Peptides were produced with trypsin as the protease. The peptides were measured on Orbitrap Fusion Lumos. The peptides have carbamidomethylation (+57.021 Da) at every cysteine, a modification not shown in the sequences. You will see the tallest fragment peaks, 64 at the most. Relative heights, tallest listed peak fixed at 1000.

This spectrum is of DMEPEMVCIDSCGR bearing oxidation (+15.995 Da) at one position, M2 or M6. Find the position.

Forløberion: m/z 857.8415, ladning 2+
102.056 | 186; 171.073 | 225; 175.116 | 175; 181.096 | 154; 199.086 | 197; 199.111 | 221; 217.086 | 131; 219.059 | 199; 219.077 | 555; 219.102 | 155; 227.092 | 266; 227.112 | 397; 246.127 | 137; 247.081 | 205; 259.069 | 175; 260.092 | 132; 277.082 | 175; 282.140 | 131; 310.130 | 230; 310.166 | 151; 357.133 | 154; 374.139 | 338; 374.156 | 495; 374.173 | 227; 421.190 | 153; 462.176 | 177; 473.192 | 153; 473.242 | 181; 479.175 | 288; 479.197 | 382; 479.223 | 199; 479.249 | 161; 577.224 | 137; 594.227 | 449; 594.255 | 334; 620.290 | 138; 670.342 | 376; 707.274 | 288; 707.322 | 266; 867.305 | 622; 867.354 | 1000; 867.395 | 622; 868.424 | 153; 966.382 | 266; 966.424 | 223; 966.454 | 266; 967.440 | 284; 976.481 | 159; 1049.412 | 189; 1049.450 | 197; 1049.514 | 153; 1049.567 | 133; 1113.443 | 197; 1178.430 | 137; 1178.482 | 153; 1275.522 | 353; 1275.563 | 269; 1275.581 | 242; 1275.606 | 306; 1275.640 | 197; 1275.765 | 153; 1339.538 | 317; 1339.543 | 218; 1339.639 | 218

The modification sits at M6, so the peptide is DMEPEM[Oxidation]VCIDSCGR. The observation of b2 at 247.081, y9 at 1113.443 and y11 at 1339.543 is consistent with M6 and inconsistent with M2.

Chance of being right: 99%
Assignments: 867.354: y7, 219.077: a2, 374.156: y3-18, 594.227: y5, 479.197: y4, 374.139: internal PEM[Oxidation], 707.322: y6, 966.424: y8, 1339.543: y11, 247.081: b2, 1049.450: y9-64, 1113.443: y9, 102.056: Imm-E, 462.176: y4-17, 175.116: y1, 1178.482: y10-64, 577.224: y5-17